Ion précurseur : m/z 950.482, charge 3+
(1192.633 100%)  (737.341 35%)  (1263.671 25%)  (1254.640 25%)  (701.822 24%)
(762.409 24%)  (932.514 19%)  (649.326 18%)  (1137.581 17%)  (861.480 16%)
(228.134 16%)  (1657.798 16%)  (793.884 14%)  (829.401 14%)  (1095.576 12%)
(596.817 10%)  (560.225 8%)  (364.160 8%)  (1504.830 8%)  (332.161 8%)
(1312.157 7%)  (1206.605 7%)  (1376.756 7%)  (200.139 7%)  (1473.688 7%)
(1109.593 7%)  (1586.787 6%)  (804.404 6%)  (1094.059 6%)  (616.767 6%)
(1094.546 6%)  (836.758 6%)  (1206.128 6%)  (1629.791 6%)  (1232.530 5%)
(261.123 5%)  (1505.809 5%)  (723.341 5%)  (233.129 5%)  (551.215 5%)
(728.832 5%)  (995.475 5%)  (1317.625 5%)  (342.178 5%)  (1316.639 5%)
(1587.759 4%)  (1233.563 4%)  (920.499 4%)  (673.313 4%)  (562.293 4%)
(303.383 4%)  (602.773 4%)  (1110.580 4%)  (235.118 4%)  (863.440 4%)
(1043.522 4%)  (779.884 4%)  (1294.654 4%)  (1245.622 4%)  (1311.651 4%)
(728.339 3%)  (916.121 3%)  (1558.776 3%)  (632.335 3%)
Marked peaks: y5 (562.293) | y6 (649.326) | y7 (762.409) | y8 (861.480) | y9 (932.514) | y10 (1095.576) | y11 (1192.633) | y11++ (596.817) | y12 (1263.671) | y12++ (632.335) | y13 (1376.756) | y15 (1504.830) | y20++ (1043.522) | y21++ (1094.059) | y22++ (1137.581) | y24++ (1254.640) | y24+++ (836.758) | y25++ (1311.651) | b2 (228.134) | b3 (342.178) | b6++ (332.161) | b10++ (560.225) | b11 (1232.530) | b11++ (616.767) | b12++ (673.313) | b13++ (701.822) | b14 (1473.688) | b14++ (737.341) | b15++ (793.884) | b16 (1657.798) | b16++ (829.401) | y24-H2O++ (1245.622) | b14-H2O++ (728.339) | b14-NH3++ (728.832) | a2 (200.139) | int PY-CO (233.129) | int PH (235.118) | int PY (261.123) | y25++ isotope (1312.157)
Match: NLNPHSTMDSILGALAPYAVLSSSNVR + a sodium ion in place of a proton (+21.982 Da) (site open) (fairly confident, 90%)
Source protein: RNA-binding protein 10 (RBM10, P98175)

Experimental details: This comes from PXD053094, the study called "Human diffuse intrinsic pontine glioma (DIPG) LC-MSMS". Material from Homo sapiens was analysed. Sample conditions: material: anti-Flag immunoprecipitate from whole-cell lysate; extract: Flag affinity pull-down, SDS-PAGE gel bands. Proteins were digested with trypsin. Mass spectrometer Q Exactive HF, fragmentation HCD.